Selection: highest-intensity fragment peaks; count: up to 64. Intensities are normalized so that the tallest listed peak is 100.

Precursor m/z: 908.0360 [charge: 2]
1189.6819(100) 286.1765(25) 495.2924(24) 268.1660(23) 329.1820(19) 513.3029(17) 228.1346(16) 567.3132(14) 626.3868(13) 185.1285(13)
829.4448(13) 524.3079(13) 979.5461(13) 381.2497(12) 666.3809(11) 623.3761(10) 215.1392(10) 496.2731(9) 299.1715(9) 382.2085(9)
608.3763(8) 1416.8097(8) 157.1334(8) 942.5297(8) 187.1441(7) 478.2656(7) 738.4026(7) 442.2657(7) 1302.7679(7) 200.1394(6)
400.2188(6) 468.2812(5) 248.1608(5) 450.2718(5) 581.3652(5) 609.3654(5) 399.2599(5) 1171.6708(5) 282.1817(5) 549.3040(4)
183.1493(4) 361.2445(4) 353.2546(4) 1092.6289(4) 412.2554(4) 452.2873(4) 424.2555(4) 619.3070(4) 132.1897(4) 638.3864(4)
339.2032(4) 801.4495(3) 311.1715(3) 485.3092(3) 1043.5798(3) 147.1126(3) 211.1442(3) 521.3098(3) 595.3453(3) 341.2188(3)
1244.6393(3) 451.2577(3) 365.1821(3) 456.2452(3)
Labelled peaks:
147.1126: y1
157.1334: a2
183.1493: internal IP-28
185.1285: b2
187.1441: internal LT-28
200.1394: internal IN-28
211.1442: internal IP
215.1392: internal LT
228.1346: internal IN
248.1608: y2
268.1660: b3-18
282.1817: internal PIA
286.1765: b3
311.1715: internal TIN-18
329.1820: internal TIN
339.2032: internal PIAG
341.2188: internal INI
361.2445: y3
381.2497: b4-18
399.2599: b4
442.2657: internal LTIN
452.2873: internal PIAGL
485.3092: a5
495.2924: b5-18
496.2731: b5-17
513.3029: b5
524.3079: y4
567.3132: internal PIAGLD
595.3453: y11^2+
608.3763: b6-18
609.3654: b6-17
623.3761: y5
626.3868: b6
738.4026: y6
979.5461: y9
1092.6289: y10
1171.6708: y11-18
1189.6819: y11
1302.7679: y12
1416.8097: y13
Top hit: ALTINIPIAGLDVYLTK, very strong
Modified residues: none; Molecular formula: C85H143N19O24; Calculated monoisotopic mass: 1814.0553 Da; Share of listed intensity explained: 78%; Bond coverage: 13 of 16; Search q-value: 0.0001; Source protein: 4Fe-4S ferredoxin-type domain-containing protein (GQ588_06375, A0A857DHB8); Precursor neutral mass: 1814.057 Da; Order taken from the database: A1-L2, A9-L11

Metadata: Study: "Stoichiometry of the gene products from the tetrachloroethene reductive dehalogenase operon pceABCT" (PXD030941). The sample derives from Dehalobacter restrictus. Enzyme: trypsin. Instrument used: Orbitrap Exploris 480. Fragmentation used: HCD.